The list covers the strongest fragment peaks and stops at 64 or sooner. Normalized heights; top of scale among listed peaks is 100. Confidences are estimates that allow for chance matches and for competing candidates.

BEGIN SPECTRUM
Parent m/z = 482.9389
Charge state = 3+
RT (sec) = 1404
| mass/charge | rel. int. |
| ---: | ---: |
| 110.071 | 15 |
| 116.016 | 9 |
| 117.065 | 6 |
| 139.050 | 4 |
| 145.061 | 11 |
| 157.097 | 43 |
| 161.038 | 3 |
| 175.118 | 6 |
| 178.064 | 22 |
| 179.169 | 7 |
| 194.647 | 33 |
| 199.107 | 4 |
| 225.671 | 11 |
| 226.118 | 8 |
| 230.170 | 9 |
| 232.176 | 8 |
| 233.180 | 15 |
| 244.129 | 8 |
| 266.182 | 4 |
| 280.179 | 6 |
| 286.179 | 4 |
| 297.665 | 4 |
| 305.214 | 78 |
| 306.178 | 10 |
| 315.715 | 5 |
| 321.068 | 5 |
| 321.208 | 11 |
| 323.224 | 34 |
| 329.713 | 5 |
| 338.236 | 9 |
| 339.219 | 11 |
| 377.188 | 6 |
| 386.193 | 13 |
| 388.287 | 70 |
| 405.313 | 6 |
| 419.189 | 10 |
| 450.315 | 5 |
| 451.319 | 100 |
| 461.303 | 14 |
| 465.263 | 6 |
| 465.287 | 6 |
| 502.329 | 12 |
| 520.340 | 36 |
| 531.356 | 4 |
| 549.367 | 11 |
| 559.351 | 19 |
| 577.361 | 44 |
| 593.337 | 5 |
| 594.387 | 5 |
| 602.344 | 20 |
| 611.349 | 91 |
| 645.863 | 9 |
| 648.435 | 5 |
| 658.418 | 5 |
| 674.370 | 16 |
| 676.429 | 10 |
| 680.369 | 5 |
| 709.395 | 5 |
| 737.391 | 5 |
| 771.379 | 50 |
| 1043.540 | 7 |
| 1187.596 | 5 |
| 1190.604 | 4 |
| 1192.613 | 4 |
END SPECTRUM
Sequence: VGSK[+304.2071]C[+57.0215]C[+57.0215]K[+304.2071]
How sure: near certain, 99%
PTMs: a TMTpro tag on K4, carbamidomethylation on C5, carbamidomethylation on C6 and a TMTpro tag on K7; Elemental formula: C48[13C]14H109N13[15N]4O17S2; Precursor mass error: -2.2 ppm; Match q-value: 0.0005; From protein: Albumin (ALB, P02768); Species: Homo sapiens; Precursor neutral mass: 1445.795 Da; Stretches of unproven order: none
Interpreted peaks: 451.319: y(1), 611.349: y(2), 305.214: tag ion, 771.379: y(3), 577.361: GSK[+304.2071] internal, 157.097: b(2), 602.344: y(4)++, 559.351: GSK[+304.2071]-H2O internal, 674.370: y(6)++, 386.193: y(3)++, 676.429: b(4), 306.178: y(2)++, 645.863: y(5)++, 244.129: b(3), 226.118: b(3)-H2O, 680.369: SK[+304.2071]C[+57.0215] internal, 329.713: b(4)-H2O++, 648.435: a(4), 737.391: GSK[+304.2071]C[+57.0215] internal, 658.418: b(4)-H2O, 593.337: y(2)-H2O, 297.665: y(2)-NH3++

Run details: This one is from Homo sapiens. Digest: trypsin. For these measurements the instrument was Orbitrap Exploris 480 and fragmentation was done by HCD.